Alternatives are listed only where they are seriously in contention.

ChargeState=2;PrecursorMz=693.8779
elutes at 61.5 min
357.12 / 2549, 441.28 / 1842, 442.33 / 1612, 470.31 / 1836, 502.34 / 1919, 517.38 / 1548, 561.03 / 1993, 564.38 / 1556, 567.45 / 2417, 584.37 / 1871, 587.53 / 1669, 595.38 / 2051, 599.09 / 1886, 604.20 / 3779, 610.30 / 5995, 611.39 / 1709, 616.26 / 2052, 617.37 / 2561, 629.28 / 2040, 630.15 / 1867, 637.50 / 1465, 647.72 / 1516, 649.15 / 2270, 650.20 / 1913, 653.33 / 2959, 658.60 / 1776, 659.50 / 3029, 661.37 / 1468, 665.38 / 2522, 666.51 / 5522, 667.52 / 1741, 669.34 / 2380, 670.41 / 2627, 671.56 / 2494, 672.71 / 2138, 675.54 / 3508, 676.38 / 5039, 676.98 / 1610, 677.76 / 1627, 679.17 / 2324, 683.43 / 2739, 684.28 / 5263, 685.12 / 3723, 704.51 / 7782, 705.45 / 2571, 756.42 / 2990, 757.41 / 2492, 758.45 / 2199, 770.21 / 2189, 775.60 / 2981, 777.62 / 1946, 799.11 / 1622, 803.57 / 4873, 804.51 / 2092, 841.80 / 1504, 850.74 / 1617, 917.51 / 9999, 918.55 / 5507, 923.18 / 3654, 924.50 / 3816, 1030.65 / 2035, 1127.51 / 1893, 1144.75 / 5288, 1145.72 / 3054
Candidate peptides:
- LENLNVSDLEIK [leaning, 80%]
- LENLNVSDIEIK [doubtful, 15%]
The sequence fits with Ile and with Leu.
Annotation for the leading candidate: y4 (502.34); y5 (617.37); y6 (704.51); y7 (803.57); y8 (917.51); y9 (1030.65); y10 (1144.75); y11²⁺ (637.50); b3 (357.12); b4 (470.31); b5 (584.37); b6 (683.43); b10 (1127.51); b5-NH3 (567.45); b6-H2O (665.38); y6 isotope (705.45); y7 isotope (804.51); y8 isotope (918.55); y10 isotope (1145.72)

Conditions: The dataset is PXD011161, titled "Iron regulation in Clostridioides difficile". Origin (species): Clostridioides difficile 050-P50-2011. Conditions of this sample: material: cells (cytoplasmic proteome); genotype: wild type; treatment: high iron; dose: 15 µM iron; time: exponential growth phase; medium: Clostridium difficile minimal medium (CDMM). The protease here was trypsin. Acquired on LTQ Orbitrap Elite with CID. Fragments were measured at unit resolution, so match them within 0.5 m/z.